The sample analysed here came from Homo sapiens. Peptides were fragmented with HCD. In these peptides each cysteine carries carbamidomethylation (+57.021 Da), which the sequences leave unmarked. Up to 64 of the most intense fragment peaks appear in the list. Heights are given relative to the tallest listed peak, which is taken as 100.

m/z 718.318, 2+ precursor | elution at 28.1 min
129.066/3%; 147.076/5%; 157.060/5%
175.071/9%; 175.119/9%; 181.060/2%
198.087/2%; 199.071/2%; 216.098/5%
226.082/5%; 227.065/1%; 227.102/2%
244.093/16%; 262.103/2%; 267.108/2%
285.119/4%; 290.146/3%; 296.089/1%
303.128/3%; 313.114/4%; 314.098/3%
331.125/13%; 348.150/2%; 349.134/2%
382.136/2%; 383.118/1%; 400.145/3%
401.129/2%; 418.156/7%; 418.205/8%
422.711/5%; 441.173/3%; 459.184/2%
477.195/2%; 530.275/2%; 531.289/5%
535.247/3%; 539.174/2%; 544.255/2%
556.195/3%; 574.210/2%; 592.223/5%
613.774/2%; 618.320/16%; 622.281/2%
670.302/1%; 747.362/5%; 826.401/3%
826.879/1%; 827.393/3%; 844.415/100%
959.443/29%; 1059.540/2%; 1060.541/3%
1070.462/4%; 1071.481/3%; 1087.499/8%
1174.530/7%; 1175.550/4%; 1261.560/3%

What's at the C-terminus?
Arginine, i.e. R.

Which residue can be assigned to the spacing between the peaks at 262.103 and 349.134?
A difference of 87.031 is observed; it matches serine (S), residue mass 87.032.

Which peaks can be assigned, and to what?
* 175.119 = y1 +R
* 290.146 = y2 +D
* 418.205 = y3 +Q
* 531.289 = y4 +L
* 618.320 = y5 +S
* 747.362 = y6 +E
* 844.415 = y7 +P
* 422.711 = y7++
* 959.443 = y8 +D
* 1087.499 = y9 +Q
* 544.255 = y9++
* 1174.530 = y10 +S
* 1261.560 = y11 +S
* 175.071 = b2 +SS
* 262.103 = b3 +S
* 349.134 = b4 +S
* 477.195 = b5 +Q
* 592.223 = b6 +D
* 826.401 = y7-H2O
* 827.393 = y7-NH3
* 535.247 = y9-H2O++
* 622.281 = y11-H2O++
* 157.060 = b2-H2O
* 244.093 = b3-H2O
* 331.125 = b4-H2O
* 459.184 = b5-H2O
* 574.210 = b6-H2O
* 147.076 = a2
* 198.087 = int SQ-H2O
* 216.098 = int SQ
* 227.102 = int PE
* 285.119 = int SSQ-H2O
* 303.128 = int SSQ
* 418.156 = int SSQD
* 670.302 = int PESLQD

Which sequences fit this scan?
SSSSQDPESLQDR (prob. 99%)